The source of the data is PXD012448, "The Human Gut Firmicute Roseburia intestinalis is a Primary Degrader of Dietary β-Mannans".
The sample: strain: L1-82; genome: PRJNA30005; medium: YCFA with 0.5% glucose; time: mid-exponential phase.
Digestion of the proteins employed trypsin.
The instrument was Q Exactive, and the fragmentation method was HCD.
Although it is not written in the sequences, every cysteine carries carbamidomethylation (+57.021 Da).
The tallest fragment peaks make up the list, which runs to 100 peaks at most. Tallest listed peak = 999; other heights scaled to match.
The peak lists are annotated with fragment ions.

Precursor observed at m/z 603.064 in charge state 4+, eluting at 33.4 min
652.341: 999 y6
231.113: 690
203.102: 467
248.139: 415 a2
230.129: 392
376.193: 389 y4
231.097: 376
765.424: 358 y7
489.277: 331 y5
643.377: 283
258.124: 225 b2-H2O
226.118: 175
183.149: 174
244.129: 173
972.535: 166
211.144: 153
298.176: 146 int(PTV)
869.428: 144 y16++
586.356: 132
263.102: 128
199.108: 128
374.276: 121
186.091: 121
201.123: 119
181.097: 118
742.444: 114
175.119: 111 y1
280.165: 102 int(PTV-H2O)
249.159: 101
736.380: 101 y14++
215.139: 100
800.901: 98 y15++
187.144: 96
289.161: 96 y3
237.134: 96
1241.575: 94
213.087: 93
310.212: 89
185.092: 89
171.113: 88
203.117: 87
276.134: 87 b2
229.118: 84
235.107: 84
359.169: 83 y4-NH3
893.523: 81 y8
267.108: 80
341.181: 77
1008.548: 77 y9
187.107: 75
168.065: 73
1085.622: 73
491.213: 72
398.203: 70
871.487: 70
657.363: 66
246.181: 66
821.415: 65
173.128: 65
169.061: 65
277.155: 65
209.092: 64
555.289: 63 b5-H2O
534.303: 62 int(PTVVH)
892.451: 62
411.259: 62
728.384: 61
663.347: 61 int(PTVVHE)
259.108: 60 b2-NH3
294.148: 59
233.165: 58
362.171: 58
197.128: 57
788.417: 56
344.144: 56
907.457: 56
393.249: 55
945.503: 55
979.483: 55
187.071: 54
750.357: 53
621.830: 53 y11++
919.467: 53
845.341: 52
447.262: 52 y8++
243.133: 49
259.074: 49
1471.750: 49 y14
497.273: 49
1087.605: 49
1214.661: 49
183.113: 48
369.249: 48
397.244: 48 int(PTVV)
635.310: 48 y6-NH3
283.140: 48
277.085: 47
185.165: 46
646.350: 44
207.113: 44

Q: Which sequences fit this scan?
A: {"QFPTVVHESAASFDKIYISGGR": "99%"}